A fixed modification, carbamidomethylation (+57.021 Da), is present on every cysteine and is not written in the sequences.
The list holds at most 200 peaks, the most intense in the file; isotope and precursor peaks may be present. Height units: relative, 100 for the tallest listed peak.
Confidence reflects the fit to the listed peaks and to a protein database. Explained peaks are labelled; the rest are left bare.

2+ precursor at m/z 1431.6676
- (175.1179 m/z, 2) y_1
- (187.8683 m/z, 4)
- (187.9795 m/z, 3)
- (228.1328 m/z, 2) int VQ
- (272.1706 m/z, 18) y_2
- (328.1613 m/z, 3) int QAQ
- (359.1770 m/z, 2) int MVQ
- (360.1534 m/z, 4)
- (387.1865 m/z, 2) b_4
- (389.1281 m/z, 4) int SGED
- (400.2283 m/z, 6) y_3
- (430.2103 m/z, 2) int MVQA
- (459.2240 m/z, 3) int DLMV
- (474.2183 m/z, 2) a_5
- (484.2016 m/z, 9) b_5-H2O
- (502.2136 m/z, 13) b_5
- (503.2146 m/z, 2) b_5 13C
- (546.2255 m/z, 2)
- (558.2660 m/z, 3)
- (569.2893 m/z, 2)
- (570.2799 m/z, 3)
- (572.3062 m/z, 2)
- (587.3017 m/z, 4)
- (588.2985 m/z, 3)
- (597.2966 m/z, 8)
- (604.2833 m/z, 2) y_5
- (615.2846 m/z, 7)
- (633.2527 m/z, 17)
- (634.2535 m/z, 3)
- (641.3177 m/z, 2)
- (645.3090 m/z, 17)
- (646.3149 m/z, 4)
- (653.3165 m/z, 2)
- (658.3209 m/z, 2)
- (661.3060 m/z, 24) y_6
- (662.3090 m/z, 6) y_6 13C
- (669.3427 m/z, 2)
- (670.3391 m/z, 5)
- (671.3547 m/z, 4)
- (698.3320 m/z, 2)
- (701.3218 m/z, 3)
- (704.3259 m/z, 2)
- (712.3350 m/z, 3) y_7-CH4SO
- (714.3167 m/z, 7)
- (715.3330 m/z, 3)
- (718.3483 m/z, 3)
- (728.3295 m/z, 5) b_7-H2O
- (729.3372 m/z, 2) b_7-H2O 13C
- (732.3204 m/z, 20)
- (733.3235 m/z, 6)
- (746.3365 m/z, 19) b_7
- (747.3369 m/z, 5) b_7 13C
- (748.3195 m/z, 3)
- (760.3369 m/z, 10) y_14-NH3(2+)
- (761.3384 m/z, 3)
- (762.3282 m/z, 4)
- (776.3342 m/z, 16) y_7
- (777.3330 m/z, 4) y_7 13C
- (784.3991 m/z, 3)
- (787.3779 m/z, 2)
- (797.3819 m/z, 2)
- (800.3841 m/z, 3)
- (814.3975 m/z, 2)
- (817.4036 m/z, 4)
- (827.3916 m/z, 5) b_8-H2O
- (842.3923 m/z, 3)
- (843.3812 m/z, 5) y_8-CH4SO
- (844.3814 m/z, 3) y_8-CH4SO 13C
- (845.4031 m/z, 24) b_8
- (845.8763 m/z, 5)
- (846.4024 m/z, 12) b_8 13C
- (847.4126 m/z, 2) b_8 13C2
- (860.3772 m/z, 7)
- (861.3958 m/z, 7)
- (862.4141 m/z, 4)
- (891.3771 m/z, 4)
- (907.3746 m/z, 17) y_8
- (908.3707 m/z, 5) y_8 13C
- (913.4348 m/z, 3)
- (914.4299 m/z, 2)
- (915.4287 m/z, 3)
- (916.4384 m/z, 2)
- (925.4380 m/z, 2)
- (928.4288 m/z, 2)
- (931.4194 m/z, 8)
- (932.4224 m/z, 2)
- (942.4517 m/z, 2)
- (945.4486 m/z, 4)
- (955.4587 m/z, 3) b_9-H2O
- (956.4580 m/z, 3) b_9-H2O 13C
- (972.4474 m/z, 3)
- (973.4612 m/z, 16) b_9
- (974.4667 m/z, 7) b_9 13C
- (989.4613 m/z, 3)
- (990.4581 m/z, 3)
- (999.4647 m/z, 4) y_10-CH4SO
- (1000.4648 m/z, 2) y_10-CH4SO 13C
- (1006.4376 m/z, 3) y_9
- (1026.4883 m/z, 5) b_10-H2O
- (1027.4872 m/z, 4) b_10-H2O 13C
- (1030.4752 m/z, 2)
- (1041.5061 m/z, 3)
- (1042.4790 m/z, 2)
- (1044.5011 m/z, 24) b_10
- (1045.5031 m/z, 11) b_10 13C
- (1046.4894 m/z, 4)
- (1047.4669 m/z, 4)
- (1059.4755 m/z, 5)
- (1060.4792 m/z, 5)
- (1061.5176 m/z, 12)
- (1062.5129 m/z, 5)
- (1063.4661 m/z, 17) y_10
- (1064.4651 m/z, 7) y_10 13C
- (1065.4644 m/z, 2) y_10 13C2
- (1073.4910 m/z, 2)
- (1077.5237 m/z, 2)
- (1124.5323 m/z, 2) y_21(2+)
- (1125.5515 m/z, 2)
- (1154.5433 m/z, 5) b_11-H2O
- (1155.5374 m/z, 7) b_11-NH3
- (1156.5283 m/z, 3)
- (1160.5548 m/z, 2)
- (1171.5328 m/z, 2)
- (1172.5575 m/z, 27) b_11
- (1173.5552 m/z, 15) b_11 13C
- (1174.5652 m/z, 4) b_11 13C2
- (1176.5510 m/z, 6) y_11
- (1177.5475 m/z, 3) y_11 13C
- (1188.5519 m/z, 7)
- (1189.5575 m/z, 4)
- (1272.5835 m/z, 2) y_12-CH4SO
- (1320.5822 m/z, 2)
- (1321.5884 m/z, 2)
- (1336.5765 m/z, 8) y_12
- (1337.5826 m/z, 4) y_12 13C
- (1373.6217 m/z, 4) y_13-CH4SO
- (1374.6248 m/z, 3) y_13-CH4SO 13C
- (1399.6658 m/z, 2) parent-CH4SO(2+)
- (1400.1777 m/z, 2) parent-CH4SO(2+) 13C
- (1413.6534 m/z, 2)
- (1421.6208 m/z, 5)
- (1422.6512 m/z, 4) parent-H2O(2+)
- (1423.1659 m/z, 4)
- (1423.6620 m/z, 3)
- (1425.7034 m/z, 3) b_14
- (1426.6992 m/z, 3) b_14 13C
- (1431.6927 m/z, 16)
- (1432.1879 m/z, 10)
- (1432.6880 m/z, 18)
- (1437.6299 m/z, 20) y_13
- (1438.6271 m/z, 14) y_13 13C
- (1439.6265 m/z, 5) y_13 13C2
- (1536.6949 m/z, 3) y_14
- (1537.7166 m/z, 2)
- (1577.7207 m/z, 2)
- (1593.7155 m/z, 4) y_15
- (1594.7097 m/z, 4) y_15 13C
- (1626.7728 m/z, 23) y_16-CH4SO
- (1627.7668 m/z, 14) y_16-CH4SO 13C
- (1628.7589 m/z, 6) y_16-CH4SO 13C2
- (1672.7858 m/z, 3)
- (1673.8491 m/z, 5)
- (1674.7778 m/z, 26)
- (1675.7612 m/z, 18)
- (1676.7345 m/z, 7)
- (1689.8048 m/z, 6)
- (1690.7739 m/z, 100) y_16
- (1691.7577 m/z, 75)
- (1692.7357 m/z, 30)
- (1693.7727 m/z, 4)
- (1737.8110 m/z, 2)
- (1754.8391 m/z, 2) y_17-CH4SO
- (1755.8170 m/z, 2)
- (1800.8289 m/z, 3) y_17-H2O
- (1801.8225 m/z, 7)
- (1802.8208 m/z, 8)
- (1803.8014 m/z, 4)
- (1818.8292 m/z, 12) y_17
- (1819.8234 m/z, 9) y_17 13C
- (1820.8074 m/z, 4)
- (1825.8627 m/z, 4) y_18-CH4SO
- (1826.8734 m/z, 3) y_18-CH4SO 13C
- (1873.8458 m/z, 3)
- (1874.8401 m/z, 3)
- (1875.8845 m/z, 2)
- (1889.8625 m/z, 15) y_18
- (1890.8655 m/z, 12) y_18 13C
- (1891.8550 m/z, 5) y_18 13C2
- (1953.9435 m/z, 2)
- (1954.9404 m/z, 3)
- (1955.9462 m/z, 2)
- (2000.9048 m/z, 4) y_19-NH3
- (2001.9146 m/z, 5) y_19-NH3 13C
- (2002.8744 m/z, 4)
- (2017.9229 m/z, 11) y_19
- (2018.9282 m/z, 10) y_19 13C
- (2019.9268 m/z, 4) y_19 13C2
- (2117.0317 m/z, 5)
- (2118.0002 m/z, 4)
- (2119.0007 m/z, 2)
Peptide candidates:
#1 ISGEDLMVQAQPGVTCLGVMN(deam)GGM(ox)QPR	0.75
#2 ISGEDLMVQAQPGVTCLGVM(ox)N(deam)GGMQPR	0.25
The doubt is over which residue is modified.

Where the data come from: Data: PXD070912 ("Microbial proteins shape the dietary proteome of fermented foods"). Conditions of this sample: material: tempeh; extract: SDS lysate, S-Trap tryptic peptides. Digestion enzyme: trypsin. Acquisition: HCD on Orbitrap Exploris 480.